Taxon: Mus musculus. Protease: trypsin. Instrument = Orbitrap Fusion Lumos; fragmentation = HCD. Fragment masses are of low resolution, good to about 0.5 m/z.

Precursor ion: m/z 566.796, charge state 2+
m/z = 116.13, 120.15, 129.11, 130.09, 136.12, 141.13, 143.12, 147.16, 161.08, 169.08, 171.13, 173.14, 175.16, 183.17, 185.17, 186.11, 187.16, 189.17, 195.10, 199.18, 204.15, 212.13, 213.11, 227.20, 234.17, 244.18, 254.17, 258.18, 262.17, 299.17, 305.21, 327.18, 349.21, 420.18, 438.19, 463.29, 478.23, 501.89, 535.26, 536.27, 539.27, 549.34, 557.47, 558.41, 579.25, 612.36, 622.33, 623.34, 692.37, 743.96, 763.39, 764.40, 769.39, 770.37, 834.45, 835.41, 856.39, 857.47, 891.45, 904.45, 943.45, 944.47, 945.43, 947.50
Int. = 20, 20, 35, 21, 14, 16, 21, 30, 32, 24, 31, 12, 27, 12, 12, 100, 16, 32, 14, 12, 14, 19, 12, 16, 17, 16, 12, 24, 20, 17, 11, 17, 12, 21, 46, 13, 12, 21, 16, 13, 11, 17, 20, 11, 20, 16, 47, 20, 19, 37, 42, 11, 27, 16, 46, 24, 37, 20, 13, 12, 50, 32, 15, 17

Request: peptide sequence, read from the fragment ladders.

Precursor m/z 566.796 at 2+ works out to 1131.577 Da neutral mass.

y ions read from the C-terminal end; the starting point is water plus a proton (19.018):
y1 147.16: +128.14 = K/Q
y2 262.17: +115.01 = D
y3 349.21: +87.04 = S
y4 478.23: +129.02 = E
y5 579.25: +101.02 = T
y6 692.37: +113.12 = L/I
y7 763.39: +71.02 = A
y8 834.45: +71.06 = A
y9 947.50: +113.05 = L/I
The gap from the last y ion to the whole peptide (MH+) is 185.08, which corresponds to possibly A + N, or G + K/Q

b series read N-terminus first; origin at a proton (1.007):
b2 186.11: +185.10 = possibly A + N, or G + K/Q
b3 299.17: +113.06 = L/I

Together the steps give <185.10>LAALTESD(K/Q), with each open stretch written as its mass. L is written for L/I.

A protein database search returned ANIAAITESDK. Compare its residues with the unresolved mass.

Gap 185.10 -> AN (185.080)
Peptide mass: 1131.577 Da (calculated).

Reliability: 99%
Matched peaks: {"147.16": "y1", "262.17": "y2", "349.21": "y3", "478.23": "y4", "579.25": "y5", "692.37": "y6", "763.39": "y7", "834.45": "y8", "947.50": "y9", "186.11": "b2", "299.17": "b3", "129.11": "y1-H2O", "244.18": "y2-H2O", "169.08": "b2-NH3", "764.40": "y7 13C", "835.41": "y8 13C"}